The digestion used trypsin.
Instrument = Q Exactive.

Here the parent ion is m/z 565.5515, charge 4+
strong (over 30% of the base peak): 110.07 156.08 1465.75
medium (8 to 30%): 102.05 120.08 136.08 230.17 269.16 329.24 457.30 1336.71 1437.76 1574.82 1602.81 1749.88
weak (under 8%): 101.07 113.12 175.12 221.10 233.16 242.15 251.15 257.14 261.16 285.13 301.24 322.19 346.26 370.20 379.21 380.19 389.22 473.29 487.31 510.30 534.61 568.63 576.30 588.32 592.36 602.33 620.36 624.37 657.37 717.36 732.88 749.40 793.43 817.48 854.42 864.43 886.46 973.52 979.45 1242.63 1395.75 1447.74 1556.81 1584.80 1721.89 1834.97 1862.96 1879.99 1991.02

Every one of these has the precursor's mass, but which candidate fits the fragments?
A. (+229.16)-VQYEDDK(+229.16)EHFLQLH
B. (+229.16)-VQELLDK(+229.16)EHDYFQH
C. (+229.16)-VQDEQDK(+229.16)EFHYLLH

(A)

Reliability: 99%
Fragment ions: 110.07: imm H; 156.08: y1; 1465.75: b8; 1602.81: b9; 457.30: b2; 136.08: imm Y; 1574.82: a9; 230.17: tag ion; 120.08: imm F; 1437.76: a8; 102.05: imm E; 1336.71: b7; 1749.88: b10; 329.24: b1; 269.16: y2; 101.07: imm Q; 620.36: b3; 1862.96: b11; 1721.89: a10; 979.45: b6; 1991.02: b12; 389.22: int. FLQ; 864.43: b5; 510.30: y4; 657.37: y5; 242.15: int. LQ; 749.40: b4; 1584.80: b9-H2O; 301.24: a1; 487.31: int. K(+229.16)E; 233.16: int. FL-CO; 624.37: int. K(+229.16)EH; 251.15: y2-H2O; 1447.74: b8-H2O; 717.36: int. EDDK(+229.16); 380.19: y3-NH3; 285.13: int. HF; 261.16: int. FL; 602.33: int. DK(+229.16)E; 1395.75: y9; 257.14: int. HF-CO; 1834.97: a11; 473.29: int. DK(+229.16); 379.21: y3-H2O; 592.36: a3; 588.32: int. DDK(+229.16)